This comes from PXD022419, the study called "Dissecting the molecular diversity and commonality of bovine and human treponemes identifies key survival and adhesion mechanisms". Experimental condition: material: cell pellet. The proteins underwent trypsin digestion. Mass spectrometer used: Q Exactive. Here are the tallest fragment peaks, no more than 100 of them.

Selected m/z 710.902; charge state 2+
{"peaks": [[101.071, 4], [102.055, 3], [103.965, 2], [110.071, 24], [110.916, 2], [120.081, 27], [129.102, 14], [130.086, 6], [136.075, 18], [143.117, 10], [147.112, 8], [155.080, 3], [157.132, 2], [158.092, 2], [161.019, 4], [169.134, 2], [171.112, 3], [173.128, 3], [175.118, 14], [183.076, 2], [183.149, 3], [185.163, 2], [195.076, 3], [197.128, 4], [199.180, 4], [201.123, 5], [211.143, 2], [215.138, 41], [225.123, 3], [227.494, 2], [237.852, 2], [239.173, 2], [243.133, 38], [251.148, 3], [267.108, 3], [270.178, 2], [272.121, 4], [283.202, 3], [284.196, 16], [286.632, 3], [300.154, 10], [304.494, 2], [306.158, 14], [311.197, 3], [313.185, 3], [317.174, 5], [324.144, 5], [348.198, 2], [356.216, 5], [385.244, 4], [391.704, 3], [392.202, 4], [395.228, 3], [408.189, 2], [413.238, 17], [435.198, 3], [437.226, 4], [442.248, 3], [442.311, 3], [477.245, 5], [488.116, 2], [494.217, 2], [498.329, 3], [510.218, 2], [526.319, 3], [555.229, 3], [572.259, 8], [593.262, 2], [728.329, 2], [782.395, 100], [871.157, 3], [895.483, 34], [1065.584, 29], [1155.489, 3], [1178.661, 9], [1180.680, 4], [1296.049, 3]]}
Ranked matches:
1. LELGIIPIHEMR, 99%
Modified residues: none
Monoisotopic mass: 1419.7908 Da
Explained intensity: 69%
Bond coverage: 9 of 11
Fragment annotation:
ion	m/z
immonium E	102.055
immonium H	110.071
int(LG-CO)	143.117
y1-NH3	158.092
int(LG)	171.112
y1	175.118
int(IP-CO)	183.149
int(IP)	211.143
a2	215.138
b2-H2O	225.123
b2	243.133
int(IH)	251.148
int(HE)	267.108
int(LGI)	284.196
int(ELG)	300.154
y2	306.158
b3	356.216
a4	385.244
y6++	391.704
b4-H2O	395.228
b4	413.238
y3	435.198
int(PIHE)	477.245
a5	498.329
b5	526.319
y4-NH3	555.229
y4	572.259
y6	782.395
y7	895.483
y9	1065.584
y10	1178.661